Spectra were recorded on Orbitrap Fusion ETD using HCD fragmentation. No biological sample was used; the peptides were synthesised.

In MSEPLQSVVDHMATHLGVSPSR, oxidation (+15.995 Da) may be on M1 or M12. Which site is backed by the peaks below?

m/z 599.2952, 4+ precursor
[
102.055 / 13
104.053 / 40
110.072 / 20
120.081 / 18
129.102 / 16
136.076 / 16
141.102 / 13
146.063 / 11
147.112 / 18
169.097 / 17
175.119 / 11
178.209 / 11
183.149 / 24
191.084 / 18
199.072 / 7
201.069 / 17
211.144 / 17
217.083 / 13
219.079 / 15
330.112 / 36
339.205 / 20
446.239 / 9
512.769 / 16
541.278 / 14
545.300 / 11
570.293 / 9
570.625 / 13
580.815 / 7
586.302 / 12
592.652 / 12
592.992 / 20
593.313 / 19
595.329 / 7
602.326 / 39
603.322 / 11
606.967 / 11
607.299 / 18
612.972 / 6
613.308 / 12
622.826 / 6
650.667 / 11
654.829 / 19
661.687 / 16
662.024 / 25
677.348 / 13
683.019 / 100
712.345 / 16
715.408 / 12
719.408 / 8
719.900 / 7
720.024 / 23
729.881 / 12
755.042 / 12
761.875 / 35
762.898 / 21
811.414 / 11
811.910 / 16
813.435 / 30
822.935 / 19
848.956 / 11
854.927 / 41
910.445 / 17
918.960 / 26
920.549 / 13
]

The peptide is MSEPLQSVVDHM[Oxidation]ATHLGVSPSR, with the modification on M12. With the modification on M12 there is a fit to y_19(3+) at 683.019, y_14(2+) at 761.875 and y_16(2+) at 854.927; with it on M1 there is not.

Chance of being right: 0.99
Interpreted peaks:
m/z 175.12: y_1
m/z 446.24: y_4
m/z 545.30: y_5
m/z 602.33: y_6
m/z 715.41: y_7
m/z 586.30: y_11(2+)
m/z 654.83: y_12(2+)
m/z 712.35: y_13(2+)
m/z 761.88: y_14(2+)
m/z 811.41: y_15(2+)
m/z 541.28: y_15(3+)
m/z 854.93: y_16(2+)
m/z 570.29: y_16(3+)
m/z 918.96: y_17(2+)
m/z 612.97: y_17(3+)
m/z 650.67: y_18(3+)
m/z 683.02: y_19(3+)
m/z 755.04: y_21(3+)
m/z 219.08: b_2
m/z 622.83: y_12-64(2+)
m/z 729.88: y_14-64(2+)
m/z 822.94: y_16-64(2+)
m/z 910.45: y_17-17(2+)
m/z 201.07: b_2-18
m/z 330.11: b_3-18
m/z 191.08: a_2
m/z 183.15: PL-28 internal
m/z 199.07: SE-18 internal
m/z 211.14: PL internal
m/z 217.08: SE internal
m/z 339.21: PLQ internal
m/z 102.06: imm(E)
m/z 104.05: imm(M)
m/z 110.07: imm(H)
m/z 570.63: y_16(3+) M+1
m/z 603.32: y_6 M+1
m/z 613.31: y_17(3+) M+1
m/z 811.91: y_15(2+) M+1